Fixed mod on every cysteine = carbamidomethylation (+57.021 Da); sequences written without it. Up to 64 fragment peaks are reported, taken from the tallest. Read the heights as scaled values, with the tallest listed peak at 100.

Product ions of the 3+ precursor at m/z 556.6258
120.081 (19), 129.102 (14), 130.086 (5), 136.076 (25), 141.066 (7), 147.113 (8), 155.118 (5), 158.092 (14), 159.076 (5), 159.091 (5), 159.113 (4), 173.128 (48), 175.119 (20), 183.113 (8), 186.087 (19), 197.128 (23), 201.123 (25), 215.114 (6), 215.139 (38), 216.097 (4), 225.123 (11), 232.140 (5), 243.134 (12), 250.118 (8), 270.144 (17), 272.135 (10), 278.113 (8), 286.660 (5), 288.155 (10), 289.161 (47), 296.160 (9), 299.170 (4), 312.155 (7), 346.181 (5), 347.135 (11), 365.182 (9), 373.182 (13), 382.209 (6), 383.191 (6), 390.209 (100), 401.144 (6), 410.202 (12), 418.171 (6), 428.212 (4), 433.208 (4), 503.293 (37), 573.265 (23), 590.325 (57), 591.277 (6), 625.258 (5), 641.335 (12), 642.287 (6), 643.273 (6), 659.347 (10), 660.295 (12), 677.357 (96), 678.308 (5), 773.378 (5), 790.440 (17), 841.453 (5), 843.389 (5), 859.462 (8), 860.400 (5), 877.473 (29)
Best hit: ELANYSISLSSLTGGR
Estimated confidence: low
Alternatives: ELANYSISLSSITGGR (low)
Measured neutral mass: 1666.856 Da
Interpreted peaks (best match):
120.081 19 none
129.102 14 none
130.086 5 none
136.076 25 Y immonium
141.066 7 int(TG-H2O)
147.113 8 none
155.118 5 none
158.092 14 y1-NH3
159.076 5 int(TG)
159.091 5 none
159.113 4 none
173.128 48 int(SI-CO)
175.119 20 y1
183.113 8 int(SI-H2O)
186.087 19 int(AN)
197.128 23 none
201.123 25 int(SI)
215.114 6 y2-NH3
215.139 38 a2
216.097 4 int(TGG)
225.123 11 b2-H2O
232.140 5 y2
243.134 12 b2
250.118 8 int(NY-CO)
270.144 17 int(SIS-H2O)
272.135 10 y3-NH3
278.113 8 int(NY)
286.660 5 y6-H2O++
288.155 10 int(SIS)
289.161 47 y3
296.160 9 b3-H2O
299.170 4 int(LAN)
312.155 7 none
346.181 5 none
347.135 11 none
365.182 9 none
373.182 13 y4-NH3
382.209 6 none
383.191 6 none
390.209 100 y4
401.144 6 none
410.202 12 b4-H2O
418.171 6 none
428.212 4 b4
433.208 4 none
503.293 37 y5
573.265 23 b5-H2O
590.325 57 y6
591.277 6 b5
625.258 5 none
641.335 12 none
642.287 6 none
643.273 6 none
659.347 10 y7-H2O
660.295 12 b6-H2O
677.357 96 y7
678.308 5 b6
773.378 5 b7-H2O
790.440 17 y8
841.453 5 none
843.389 5 none
859.462 8 y9-H2O
860.400 5 none
877.473 29 y9

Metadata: Protease for the digest: trypsin. Precursors were fragmented using HCD; instrument: Q Exactive.